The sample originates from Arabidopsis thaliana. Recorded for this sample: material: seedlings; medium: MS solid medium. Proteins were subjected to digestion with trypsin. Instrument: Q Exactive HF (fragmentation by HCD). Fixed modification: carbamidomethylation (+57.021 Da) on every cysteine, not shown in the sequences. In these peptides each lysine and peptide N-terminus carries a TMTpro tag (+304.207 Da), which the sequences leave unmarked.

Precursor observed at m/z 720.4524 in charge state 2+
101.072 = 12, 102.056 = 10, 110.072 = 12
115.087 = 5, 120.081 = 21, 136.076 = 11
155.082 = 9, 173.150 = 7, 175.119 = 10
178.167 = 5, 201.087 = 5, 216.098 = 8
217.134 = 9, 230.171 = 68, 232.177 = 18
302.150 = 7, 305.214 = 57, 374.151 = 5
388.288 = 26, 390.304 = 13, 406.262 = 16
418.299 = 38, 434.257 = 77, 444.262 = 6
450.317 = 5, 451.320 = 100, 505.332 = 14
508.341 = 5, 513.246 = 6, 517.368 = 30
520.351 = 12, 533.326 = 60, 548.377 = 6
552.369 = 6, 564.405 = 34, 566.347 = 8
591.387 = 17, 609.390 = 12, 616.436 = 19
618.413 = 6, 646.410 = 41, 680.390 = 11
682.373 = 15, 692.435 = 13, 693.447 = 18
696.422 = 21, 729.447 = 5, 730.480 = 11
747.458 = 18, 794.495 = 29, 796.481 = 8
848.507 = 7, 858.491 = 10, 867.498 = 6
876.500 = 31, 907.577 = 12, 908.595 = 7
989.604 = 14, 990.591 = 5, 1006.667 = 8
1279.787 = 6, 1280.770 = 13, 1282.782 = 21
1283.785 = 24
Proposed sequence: EVITELK
Match confidence: 0.50
Not ruled out: EVLTELK (0.50)
Neutral mass: 1438.890 Da
Labelled peaks (first sequence):
451.320 y1
564.405 y2
693.447 y3
794.495 y4
907.577 y5
434.257 b1
533.326 b2
646.410 b3
747.458 b4
876.500 b5
729.447 b4-H2O
858.491 b5-H2O
406.262 a1
505.332 a2
618.413 a3
848.507 a5
102.056 immonium E
305.214 whole tag